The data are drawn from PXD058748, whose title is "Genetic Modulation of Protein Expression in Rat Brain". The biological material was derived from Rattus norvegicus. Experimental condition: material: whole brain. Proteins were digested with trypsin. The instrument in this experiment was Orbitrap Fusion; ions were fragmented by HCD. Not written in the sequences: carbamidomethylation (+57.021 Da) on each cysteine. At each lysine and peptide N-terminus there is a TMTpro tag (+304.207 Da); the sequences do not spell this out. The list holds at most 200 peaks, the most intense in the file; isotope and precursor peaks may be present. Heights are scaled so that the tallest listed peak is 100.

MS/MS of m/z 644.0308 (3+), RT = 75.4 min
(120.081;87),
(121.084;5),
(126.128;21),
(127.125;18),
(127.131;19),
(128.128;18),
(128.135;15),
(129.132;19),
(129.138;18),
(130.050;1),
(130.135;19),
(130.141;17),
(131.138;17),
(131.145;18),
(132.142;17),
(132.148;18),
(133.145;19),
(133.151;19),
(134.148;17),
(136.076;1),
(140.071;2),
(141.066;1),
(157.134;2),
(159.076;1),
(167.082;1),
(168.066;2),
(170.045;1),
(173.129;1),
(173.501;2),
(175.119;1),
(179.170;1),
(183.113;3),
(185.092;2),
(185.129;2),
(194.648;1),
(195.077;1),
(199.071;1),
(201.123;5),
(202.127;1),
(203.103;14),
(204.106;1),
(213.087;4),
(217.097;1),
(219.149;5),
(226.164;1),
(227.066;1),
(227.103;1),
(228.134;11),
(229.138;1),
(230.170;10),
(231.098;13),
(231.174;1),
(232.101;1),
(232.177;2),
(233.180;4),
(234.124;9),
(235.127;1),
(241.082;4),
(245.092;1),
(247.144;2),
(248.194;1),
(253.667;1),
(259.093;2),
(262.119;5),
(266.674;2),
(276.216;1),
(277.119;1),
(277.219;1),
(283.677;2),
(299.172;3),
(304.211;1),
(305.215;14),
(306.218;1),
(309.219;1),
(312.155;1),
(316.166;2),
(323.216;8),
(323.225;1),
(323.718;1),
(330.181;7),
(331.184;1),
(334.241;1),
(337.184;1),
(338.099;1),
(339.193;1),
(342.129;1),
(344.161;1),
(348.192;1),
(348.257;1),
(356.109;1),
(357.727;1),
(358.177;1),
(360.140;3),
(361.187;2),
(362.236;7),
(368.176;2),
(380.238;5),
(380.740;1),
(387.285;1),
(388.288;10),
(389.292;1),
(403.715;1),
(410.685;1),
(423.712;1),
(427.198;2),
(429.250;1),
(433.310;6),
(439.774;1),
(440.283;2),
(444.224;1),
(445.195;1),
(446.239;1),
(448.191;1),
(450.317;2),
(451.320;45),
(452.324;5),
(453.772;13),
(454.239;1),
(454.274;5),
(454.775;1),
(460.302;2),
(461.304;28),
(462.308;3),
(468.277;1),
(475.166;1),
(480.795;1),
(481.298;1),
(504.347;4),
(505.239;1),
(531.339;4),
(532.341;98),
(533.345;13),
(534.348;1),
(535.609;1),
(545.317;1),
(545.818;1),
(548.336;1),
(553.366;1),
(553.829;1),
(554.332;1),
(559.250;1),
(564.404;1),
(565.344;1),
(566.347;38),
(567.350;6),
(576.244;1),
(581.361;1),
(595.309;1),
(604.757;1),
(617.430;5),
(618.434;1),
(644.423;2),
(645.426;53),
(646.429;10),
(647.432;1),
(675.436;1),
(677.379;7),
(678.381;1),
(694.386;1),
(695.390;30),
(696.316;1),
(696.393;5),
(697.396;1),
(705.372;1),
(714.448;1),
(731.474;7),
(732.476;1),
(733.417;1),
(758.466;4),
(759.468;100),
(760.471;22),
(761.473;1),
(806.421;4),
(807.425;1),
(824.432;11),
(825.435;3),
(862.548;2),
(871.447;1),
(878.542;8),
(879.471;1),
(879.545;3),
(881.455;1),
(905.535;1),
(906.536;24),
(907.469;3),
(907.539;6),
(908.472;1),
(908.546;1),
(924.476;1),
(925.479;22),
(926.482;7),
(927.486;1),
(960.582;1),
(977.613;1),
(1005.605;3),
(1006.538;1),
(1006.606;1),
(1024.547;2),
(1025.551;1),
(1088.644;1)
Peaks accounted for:
b5	759.468
b3	532.341
immonium F	120.081
y1	451.320
y2	566.347
y3	695.390
b2	461.304
b6	906.536
y5	925.479
b5 M+1	760.471
reporter ion	126.128
reporter ion	127.131
reporter ion	130.135
reporter ion	133.145
reporter ion	129.132
reporter ion	133.151
reporter ion	128.128
reporter ion	129.138
reporter ion	131.145
reporter ion	132.148
reporter ion	127.125
reporter ion	131.138
reporter ion	134.148
reporter ion	130.141
reporter ion	132.142
reporter ion	128.135
int(TE-CO)	203.103
intact tag	305.215
int(TE)	231.098
b3 M+1	533.345
int(IN)	228.134
y4	824.432
int(NF-CO)	234.124
a6	878.542
b1	362.236
y5 M+1	926.482
a5	731.474
int(FVT-H2O)	330.181
y3-H2O	677.379
b6 M+1	907.539
y2 M+1	567.350
a2	433.310
int(VT)	201.123
y3 M+1	696.393
y1 M+1	452.324
int(NF)	262.119
int(FV-CO)	219.149
immonium F M+1	121.084
a3	504.347
y4-H2O	806.421
int(EE-H2O)	241.082
int(TE-H2O)	213.087
b2 M+1	462.308
int(VT-H2O)	183.113
y5-H2O	907.469
int(AIN)	299.172
y4 M+1	825.435
a6 M+1	879.545
int(TEE)	360.140
b7	1005.605
y2++	283.677
int(EE)	259.093
y6	1024.547
int(FV)	247.144
int(AI-CO)	157.134
int(AI)	185.129
int(NFV)	361.187
b5 M+2	761.473
a5 M+1	732.476
int(FVT)	348.192
y2-H2O	548.336
int(NF-CO) M+1	235.127
int(VT-CO)	173.129
intact tag M+1	306.218
y1++	226.164
y4-H2O M+1	807.425
int(VT) M+1	202.127
b7 M+1	1006.606
y3-H2O M+1	678.381
int(TE) M+1	232.101
b6 M+2	908.546
a1	334.241
y6-H2O	1006.538
y6 M+1	1025.551
y5 M+2	927.486
a7	977.613
y3-H2O++	339.193
b3 M+2	534.348
int(FVT-H2O) M+1	331.184
b8-H2O	1088.644
int(TEED)	475.166
int(IN) M+1	229.138
y5-H2O++	454.239
y4-H2O++	403.715
int(AINF)	446.239
int(TEE-H2O)	342.129
y3 M+2	697.396
int(TE-CO) M+1	204.106
y5-H2O M+1	908.472
Leading candidate: GVAINFVTEEDK
Estimated confidence: firm
Elemental formula: C74[13C]14H142N16[15N]4O27
Calculated monoisotopic mass: 1929.0704 Da
Precursor error: +0.1 ppm
Matched intensity: 83%
Bonds covered: 10 of 11
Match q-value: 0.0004
Protein: Eukaryotic initiation factor 4A-II (Eif4a2, Q5RKI1)
Protein positions: 371-382
Observed mass: 1929.071 Da
Stretches of unproven order: I4-N5